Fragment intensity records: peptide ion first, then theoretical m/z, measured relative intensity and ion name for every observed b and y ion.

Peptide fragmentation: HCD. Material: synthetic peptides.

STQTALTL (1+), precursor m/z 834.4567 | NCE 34
189.087 291 b2
233.150 437 y2
317.146 541 b3
346.234 104 y3
418.193 999 b4
489.230 833 b5
602.314 187 b6
703.362 229 b7

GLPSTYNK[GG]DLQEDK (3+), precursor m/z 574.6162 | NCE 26
147.113 20 y1
171.113 90 b2
262.140 50 y2
391.182 40 y3
495.249 20 y7^2+
519.241 70 y4
552.270 30 y8^2+
632.325 80 y5
633.802 30 y9^2+
684.326 60 y10^2+
727.842 90 y11^2+
733.352 20 b7
747.352 100 y6
776.368 999 y12^2+
989.490 20 y7
1103.533 20 y8
1266.596 10 y9

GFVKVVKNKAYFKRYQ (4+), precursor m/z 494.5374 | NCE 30
147.076 779 y1
205.097 270 b2
304.166 60 b3
371.206 80 y5^2+
406.552 80 y9^3+
432.261 40 b4
449.251 50 y10^3+
452.737 30 y6^2+
466.241 120 y3
488.256 190 y7^2+
500.819 50 b9^2+
515.296 240 y12^3+
531.329 140 b5
552.303 360 y8^2+
557.995 659 y13^3+
591.017 999 y14^3+
594.336 200 y4
609.325 420 y9^2+
630.397 100 b6
640.040 70 y15^3+
673.372 270 y10^2+
722.907 260 y11^2+
741.404 110 y5
772.441 450 y12^2+
836.488 50 y13^2+
904.468 130 y6
975.505 60 y7

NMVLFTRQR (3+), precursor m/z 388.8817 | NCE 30
175.119 120 y1
246.091 40 b2
280.667 50 y4^2+
303.178 30 y2
354.201 380 y5^2+
410.743 999 y6^2+
460.277 759 y7^2+
525.797 160 y8^2+
560.326 20 y4
707.395 30 y5

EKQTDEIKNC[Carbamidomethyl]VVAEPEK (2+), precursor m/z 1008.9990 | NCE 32
147.113 90 y1
258.145 90 b2
276.155 80 y2
373.208 999 y3
386.203 170 b3
502.251 90 y4
573.288 190 y5
602.278 70 b5
672.356 120 y6
731.321 40 b6
771.425 30 y7
816.401 100 y14^2+
844.405 100 b7
871.425 90 b15^2+
880.430 90 y15^2+
931.455 40 y8
935.946 40 b16^2+
944.478 100 y16^2+
972.500 30 b8
1045.498 200 y9
1086.543 20 b9
1173.593 190 y10
1286.677 100 y11
1345.642 70 b11
1415.720 80 y12
1444.710 70 b12
1515.747 70 b13
1530.747 80 y13
1631.795 110 y14
1644.790 210 b14

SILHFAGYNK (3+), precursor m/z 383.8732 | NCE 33
147.113 330 y1
201.123 190 b2
261.156 579 y2
418.706 789 y7^2+
424.219 140 y3
451.266 70 b4
475.248 90 y8^2+
481.241 390 y4
552.278 539 y5
598.335 20 b5
699.346 999 y6
726.393 30 b7
836.405 110 y7

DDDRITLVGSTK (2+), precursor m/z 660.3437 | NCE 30
147.113 190 y1
248.160 170 y2
335.193 80 y3
392.214 250 y4
487.803 200 y9^2+
491.282 100 y5
493.251 10 b9^2+
502.189 40 b4
545.317 999 y10^2+
602.830 250 y11^2+
604.366 40 y6
615.273 10 b5
705.414 50 y7
716.321 50 b6
818.498 30 y8
829.405 180 b7
928.473 270 b8
985.495 150 b9
1072.527 160 b10
1173.575 100 b11

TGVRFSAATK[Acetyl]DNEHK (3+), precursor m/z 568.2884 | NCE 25
147.113 270 y1
159.076 30 b2
207.111 20 y3^2+
258.145 50 b3
264.132 100 y4^2+
284.172 170 y2
321.646 100 y5^2+
360.195 160 b7^2+
395.714 250 b8^2+
406.698 330 y6^2+
413.214 30 y3
414.246 20 b4
446.238 140 b9^2+
457.222 899 y7^2+
492.741 430 y8^2+
527.257 300 y4
528.259 100 y9^2+
531.291 70 b10^2+
588.804 100 b11^2+
642.284 999 y5
645.310 30 y11^2+
645.826 60 b12^2+
648.346 100 b6
710.347 170 b13^2+
719.383 669 b7
723.360 70 y12^2+
772.894 110 y13^2+
778.876 539 b14^2+
790.421 909 b8
801.405 150 y14^2+
812.390 649 y6
891.468 300 b9
913.437 619 y7
984.474 130 y8
1055.512 30 y9
1061.574 50 b10
1176.601 60 b11